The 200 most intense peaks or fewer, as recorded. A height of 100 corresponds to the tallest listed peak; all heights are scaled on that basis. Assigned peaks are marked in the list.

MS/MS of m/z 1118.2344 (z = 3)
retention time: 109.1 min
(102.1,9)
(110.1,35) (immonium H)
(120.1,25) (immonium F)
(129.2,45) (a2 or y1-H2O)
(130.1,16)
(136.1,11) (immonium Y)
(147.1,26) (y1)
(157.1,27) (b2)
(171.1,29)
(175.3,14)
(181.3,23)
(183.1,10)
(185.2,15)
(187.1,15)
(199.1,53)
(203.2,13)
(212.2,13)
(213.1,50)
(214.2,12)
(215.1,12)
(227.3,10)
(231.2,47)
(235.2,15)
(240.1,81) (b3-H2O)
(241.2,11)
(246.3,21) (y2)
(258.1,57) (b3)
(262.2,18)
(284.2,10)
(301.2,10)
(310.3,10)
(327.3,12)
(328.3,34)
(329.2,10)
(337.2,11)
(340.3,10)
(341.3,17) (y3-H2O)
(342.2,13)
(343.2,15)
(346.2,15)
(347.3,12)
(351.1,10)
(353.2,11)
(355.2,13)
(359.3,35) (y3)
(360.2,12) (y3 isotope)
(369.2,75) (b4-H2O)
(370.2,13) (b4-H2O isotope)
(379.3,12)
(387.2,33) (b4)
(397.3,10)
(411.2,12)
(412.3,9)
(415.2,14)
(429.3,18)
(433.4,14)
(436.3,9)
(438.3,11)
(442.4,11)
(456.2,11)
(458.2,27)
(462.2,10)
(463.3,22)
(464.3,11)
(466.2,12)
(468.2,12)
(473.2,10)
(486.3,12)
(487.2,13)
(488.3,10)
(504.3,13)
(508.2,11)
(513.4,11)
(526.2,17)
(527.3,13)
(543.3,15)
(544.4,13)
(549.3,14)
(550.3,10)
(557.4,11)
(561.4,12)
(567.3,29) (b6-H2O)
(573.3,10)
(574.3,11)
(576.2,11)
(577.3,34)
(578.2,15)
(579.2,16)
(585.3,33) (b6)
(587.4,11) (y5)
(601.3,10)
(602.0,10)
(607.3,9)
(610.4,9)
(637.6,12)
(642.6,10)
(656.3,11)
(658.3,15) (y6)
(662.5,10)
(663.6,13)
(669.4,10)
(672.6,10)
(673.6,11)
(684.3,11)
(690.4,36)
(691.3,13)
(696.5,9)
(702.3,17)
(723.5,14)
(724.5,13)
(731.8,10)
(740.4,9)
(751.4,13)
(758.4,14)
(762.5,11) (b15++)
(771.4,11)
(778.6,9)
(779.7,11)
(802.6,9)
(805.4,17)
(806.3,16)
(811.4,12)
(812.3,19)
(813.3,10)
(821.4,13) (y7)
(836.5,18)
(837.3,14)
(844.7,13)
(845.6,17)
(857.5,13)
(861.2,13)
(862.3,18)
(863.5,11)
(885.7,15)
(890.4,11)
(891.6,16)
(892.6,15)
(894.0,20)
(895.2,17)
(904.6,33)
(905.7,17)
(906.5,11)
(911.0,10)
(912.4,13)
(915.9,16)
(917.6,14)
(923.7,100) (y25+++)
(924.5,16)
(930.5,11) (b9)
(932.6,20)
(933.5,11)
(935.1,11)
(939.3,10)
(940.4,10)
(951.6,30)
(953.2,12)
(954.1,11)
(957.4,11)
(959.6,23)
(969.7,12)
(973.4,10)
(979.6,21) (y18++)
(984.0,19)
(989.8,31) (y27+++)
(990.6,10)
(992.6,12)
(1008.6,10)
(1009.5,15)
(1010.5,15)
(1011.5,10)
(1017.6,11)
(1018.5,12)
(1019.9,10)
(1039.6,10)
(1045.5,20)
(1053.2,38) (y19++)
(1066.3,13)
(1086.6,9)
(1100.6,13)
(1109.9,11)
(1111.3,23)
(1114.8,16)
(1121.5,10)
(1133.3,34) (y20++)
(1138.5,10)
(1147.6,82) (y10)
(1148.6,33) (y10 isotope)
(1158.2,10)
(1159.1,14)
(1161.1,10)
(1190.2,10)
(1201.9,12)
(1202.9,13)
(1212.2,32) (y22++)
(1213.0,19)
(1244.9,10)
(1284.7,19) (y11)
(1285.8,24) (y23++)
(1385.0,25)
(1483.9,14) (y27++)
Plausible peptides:
- GVTEPTPTFSAC[+57.0215]FGAAFLTLHPTQYAEVLVK [0.99]
Calculated monoisotopic mass: 3351.6850 Da | Error: -1.1 ppm | Matched intensity: 31% | Backbone bonds with an ion: 18 of 30 | Residues the ladder does not order: G1-V2, P5-T6, P7-T8, S10-A11, G14-A15, A16-L20, P22-Q24, E27-V28

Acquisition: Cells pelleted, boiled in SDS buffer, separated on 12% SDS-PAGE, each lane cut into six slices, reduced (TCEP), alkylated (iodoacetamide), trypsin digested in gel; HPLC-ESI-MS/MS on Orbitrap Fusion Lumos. Sample conditions: organism: Salmonella enterica serovar Typhimurium; material: cells; medium: M9CA medium with glucose. The protease used was trypsin. Measured on Orbitrap Fusion Lumos. Low-resolution MS/MS; allow 0.5 m/z on fragment masses.